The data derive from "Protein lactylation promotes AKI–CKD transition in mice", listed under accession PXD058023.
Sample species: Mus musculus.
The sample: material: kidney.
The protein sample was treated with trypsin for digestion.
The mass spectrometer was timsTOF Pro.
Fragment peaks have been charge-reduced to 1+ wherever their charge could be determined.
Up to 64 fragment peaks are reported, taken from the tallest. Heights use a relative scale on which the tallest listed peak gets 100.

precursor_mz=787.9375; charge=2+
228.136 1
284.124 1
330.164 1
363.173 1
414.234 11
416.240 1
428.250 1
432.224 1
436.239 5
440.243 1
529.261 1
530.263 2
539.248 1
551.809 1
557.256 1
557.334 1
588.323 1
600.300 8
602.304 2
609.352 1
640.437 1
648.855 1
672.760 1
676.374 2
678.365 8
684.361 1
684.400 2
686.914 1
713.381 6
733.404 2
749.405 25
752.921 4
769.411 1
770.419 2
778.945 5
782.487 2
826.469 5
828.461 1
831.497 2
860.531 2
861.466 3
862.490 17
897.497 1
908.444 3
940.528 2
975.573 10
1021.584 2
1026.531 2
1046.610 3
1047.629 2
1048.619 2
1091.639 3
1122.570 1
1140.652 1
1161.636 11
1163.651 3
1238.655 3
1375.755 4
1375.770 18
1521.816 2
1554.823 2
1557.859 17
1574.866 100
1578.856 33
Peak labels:
436.239	y4
678.365	y6 +EL
749.405	y7 +A
862.490	y8 +L
975.573	y9 +L
1046.610	y10 +A
1161.636	y11 +D
1375.770	y12 +K(hib)
414.234	b3 +AQK(hib)
529.261	b4 +D
600.300	b5 +A
713.381	b6 +L
826.469	b7 +L
897.497	b8 +A
1574.866	prec
330.164	internal-ELS
Match: AQK(hib)DALLAELSTTK, 0.90
Modifications: hydroxyisobutyrylation on K3
Calculated monoisotopic mass: 1573.8563 Da
Precursor error: +2.6 ppm
Share of listed intensity explained: 63%
Bond coverage: 8 of 13
Order not shown by the fragments: A1-Q2, E9-L10, S11-K14